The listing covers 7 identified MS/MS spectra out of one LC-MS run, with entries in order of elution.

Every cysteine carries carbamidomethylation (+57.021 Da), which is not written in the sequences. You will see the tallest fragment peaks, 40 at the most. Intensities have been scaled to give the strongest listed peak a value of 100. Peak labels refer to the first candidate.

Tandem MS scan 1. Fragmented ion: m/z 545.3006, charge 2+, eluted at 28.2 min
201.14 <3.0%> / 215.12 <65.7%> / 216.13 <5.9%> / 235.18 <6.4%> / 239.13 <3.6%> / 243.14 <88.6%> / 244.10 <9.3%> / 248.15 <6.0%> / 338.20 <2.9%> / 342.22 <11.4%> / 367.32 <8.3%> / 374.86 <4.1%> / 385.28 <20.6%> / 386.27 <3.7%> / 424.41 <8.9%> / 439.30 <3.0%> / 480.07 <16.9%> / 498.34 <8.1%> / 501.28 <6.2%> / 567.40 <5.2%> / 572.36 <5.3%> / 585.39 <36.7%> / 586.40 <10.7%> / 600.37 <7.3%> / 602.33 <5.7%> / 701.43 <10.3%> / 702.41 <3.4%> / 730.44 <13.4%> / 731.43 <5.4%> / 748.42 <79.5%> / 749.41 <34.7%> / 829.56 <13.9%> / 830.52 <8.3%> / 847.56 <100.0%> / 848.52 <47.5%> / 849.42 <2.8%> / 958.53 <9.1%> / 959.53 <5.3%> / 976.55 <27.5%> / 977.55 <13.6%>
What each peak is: y2 (248.15), y3 (385.28), y4 (498.34), y5 (585.39), y6 (748.42), y6(2+) (374.86), y7 (847.56), y7(2+) (424.41), y8 (976.55), b2 (243.14), b3 (342.22), y3-18 (367.32), y5-18 (567.40), y6-18 (730.44), y7-18 (829.56), y8-18 (958.53), a2 (215.12), y3 isotope (386.27), y5 isotope (586.40), y6 isotope (749.41), y7 isotope (848.52), y8 isotope (977.55)
Shortlist:
  LEVYSLHTK - 99%
Precursor error: +0.0 ppm
Bonds covered: 7 of 8
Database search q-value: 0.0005
Order not fixed by the main ion series: T8-K9

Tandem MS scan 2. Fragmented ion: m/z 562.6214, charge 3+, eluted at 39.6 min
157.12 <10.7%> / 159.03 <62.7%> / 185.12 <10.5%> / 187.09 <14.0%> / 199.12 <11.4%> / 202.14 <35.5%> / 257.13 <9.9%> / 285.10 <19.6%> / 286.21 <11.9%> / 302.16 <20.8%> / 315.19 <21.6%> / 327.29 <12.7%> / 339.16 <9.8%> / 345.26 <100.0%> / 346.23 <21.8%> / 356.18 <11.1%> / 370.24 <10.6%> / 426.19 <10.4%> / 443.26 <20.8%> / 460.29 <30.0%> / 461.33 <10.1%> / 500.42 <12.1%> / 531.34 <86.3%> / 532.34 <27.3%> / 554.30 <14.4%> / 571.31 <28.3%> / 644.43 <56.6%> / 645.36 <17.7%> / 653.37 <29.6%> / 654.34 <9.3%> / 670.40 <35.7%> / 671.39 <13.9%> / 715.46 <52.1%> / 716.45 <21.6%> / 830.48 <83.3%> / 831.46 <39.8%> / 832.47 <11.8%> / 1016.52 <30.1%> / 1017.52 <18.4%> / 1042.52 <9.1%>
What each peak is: y3 (345.26), y4 (460.29), y5 (531.34), y6 (644.43), y7 (715.46), y8 (830.48), y9 (1016.52), b2 (202.14), b3 (315.19), b4 (443.26), b5 (571.31), b6 (670.40), b9 (1042.52), y3-18 (327.29), b2-17 (185.12), b4-17 (426.19), b5-17 (554.30), b6-17 (653.37), imm. W (159.03), y4 isotope (461.33), y5 isotope (532.34), y6 isotope (645.36), b6-17 isotope (654.34), y7 isotope (716.45), y8 isotope (831.46), y9 isotope (1017.52)
Shortlist:
  SNIQQVWDAIADPTK - 99%
Precursor error: +0.2 ppm
Bonds covered: 11 of 14
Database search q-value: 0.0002
Order not fixed by the main ion series: S1-N2, P13-K15

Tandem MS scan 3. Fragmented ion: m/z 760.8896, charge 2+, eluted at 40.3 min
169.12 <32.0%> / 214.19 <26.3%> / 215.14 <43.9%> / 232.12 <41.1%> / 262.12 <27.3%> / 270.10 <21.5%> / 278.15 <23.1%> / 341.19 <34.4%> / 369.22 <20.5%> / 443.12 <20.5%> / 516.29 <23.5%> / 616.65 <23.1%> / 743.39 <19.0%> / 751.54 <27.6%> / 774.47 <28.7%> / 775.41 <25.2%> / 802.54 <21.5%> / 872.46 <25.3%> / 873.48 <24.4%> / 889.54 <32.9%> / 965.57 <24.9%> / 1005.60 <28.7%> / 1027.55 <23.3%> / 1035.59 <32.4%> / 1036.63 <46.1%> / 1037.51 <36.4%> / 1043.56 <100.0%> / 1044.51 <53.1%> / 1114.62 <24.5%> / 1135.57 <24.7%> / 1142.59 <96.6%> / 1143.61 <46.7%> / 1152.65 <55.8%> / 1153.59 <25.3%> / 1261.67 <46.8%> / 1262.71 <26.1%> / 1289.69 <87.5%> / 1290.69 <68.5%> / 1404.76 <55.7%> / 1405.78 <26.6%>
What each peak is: y2 (232.12), y8 (1005.60), y9 (1152.65), y12 (1405.78), b3 (270.10), b4 (369.22), b5 (516.29), b9 (1043.56), b10 (1142.59), b11 (1289.69), y2-18 (214.19), y2-17 (215.14), y9-17 (1135.57), a4 (341.19), a10 (1114.62), b9 isotope (1044.51), b10 isotope (1143.61), y9 isotope (1153.59), b11 isotope (1290.69)
Shortlist:
  DGPVFLREEVFNV - 99%
Precursor error: -1.6 ppm
Bonds covered: 7 of 12
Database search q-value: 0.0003
Order not fixed by the main ion series: G2-P3, L6-E9, N12-V13

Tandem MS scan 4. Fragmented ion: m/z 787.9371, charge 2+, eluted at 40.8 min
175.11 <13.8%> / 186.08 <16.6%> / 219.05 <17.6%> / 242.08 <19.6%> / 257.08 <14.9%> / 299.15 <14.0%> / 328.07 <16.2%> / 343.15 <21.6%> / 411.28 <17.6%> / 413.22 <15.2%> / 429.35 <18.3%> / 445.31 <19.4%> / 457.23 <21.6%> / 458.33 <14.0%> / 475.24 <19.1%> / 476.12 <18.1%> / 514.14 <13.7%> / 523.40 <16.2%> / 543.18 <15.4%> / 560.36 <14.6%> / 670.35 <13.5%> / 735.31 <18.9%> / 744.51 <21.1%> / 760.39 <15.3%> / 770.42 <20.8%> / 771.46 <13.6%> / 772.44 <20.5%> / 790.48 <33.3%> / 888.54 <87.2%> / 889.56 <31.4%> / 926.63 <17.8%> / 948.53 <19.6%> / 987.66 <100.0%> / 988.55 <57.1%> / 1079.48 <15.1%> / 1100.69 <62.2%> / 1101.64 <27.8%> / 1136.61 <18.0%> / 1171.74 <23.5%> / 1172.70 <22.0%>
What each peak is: y1 (175.11), y7 (888.54), y8 (987.66), y9 (1100.69), y10 (1171.74), b2 (219.05), b5 (475.24), y6-17 (772.44), b5-18 (457.23), b7-17 (670.35), a6 (560.36), y7 isotope (889.56), y8 isotope (988.55), y9 isotope (1101.64), y10 isotope (1172.70)
Shortlist:
  FAANALVVPFEQLR - 90%
Precursor error: -1.3 ppm
Bonds covered: 6 of 13
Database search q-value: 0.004
Order not fixed by the main ion series: F1-A2, A3-N4, V8-L13

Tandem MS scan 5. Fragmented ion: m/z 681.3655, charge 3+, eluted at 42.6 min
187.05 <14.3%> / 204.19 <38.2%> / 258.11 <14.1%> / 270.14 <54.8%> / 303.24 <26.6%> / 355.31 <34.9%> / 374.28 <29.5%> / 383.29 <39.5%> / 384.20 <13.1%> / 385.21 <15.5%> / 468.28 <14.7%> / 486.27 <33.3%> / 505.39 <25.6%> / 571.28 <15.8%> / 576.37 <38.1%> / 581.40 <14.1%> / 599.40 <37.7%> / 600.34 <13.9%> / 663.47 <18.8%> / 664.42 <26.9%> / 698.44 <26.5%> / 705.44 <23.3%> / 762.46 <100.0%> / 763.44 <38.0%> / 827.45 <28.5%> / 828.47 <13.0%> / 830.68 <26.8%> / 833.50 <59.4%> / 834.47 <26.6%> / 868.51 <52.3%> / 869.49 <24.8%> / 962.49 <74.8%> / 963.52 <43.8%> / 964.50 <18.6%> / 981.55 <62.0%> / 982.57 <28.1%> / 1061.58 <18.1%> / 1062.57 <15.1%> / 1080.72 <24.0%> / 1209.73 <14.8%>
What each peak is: y2 (204.19), y3 (303.24), y4 (374.28), y5 (505.39), y6 (576.37), y7 (705.44), y8 (762.46), y9 (833.50), y10 (962.49), y11 (1061.58), y17(2+) (830.68), b3 (270.14), b4 (383.29), b6 (581.40), b9 (868.51), b10 (981.55), b11 (1080.72), b12 (1209.73), a4 (355.31), b4 isotope (384.20), y8 isotope (763.44), y9 isotope (834.47), b9 isotope (869.49), y10 isotope (963.52), b10 isotope (982.57), y11 isotope (1062.57)
Shortlist:
  VGIIPTGTELVEAGEAMAVGK - 99%
Precursor error: -0.9 ppm
Bonds covered: 14 of 20
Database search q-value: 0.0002
Order not fixed by the main ion series: V1-I3, P5-T6, G7-E9, G20-K21

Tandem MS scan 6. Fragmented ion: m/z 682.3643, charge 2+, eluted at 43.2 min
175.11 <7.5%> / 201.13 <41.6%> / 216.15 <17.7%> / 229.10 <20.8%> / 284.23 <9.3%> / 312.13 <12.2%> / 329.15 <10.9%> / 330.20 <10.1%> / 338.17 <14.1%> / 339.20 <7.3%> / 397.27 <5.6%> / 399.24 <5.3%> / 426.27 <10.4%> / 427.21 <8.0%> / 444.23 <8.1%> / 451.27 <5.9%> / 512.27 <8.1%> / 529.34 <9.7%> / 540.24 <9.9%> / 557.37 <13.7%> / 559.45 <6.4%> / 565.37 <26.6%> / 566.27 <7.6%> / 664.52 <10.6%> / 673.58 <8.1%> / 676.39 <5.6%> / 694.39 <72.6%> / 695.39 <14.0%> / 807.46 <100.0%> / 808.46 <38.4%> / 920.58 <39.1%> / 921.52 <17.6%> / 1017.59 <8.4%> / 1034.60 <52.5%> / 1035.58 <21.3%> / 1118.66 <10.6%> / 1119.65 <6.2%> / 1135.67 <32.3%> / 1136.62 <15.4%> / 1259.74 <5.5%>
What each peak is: y1 (175.11), y2 (338.17), y3 (451.27), y4 (565.37), y5 (694.39), y6 (807.46), y7 (920.58), y8 (1034.60), y9 (1135.67), b2 (229.10), b3 (330.20), b4 (444.23), b5 (557.37), y5-18 (676.39), y8-17 (1017.59), y9-17 (1118.66), y9-18(2+) (559.45), b3-18 (312.13), b4-18 (426.27), b5-17 (540.24), a2 (201.13), a5 (529.34), precursor-18(2+) (673.58), y4 isotope (566.27), y5 isotope (695.39), y6 isotope (808.46), y7 isotope (921.52), y8 isotope (1035.58), y9-17 isotope (1119.65), y9 isotope (1136.62)
Shortlist:
  DLTNLLENIYR - 99%
Precursor error: -0.2 ppm
Bonds covered: 9 of 10
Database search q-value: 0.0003
Order not fixed by the main ion series: D1-L2

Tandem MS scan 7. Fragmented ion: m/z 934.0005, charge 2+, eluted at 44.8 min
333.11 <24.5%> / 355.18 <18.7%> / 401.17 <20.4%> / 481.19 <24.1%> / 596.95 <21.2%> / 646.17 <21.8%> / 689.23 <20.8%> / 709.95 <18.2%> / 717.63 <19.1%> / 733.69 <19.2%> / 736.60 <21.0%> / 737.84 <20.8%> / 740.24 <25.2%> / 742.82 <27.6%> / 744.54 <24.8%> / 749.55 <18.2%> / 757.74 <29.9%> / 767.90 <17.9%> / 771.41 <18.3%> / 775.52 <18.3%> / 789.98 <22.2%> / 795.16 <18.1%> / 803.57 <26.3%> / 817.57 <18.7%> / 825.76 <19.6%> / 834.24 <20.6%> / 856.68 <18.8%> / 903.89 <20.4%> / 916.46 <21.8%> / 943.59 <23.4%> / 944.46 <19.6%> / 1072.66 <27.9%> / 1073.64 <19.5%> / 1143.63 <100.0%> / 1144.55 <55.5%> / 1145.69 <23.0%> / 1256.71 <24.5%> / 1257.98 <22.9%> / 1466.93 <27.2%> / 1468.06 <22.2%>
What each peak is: y8 (856.68), y9 (943.59), y10 (1072.66), y11 (1143.63), y12 (1256.71), y14 (1466.93), b4 (401.17), b5-17 (481.19), y10 isotope (1073.64), y11 isotope (1144.55), y14 isotope (1468.06)
Shortlist:
  NGDNPLLAESIALAAELR - 90%
Precursor error: +0.9 ppm
Bonds covered: 6 of 17
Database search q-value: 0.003
Order not fixed by the main ion series: N1-N4, P5-L6, I11-R18

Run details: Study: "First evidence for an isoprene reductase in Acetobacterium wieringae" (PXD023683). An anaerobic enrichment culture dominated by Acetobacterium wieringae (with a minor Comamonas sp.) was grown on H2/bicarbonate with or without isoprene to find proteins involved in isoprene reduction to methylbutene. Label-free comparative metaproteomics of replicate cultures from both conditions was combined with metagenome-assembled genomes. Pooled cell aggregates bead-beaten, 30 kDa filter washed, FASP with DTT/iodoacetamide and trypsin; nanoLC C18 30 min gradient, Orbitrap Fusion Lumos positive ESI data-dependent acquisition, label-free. Proteins were proteolysed with trypsin. Fragmentation: HCD; instrument: Orbitrap Fusion Lumos. Fragments were measured at unit resolution, so match them within 0.5 m/z.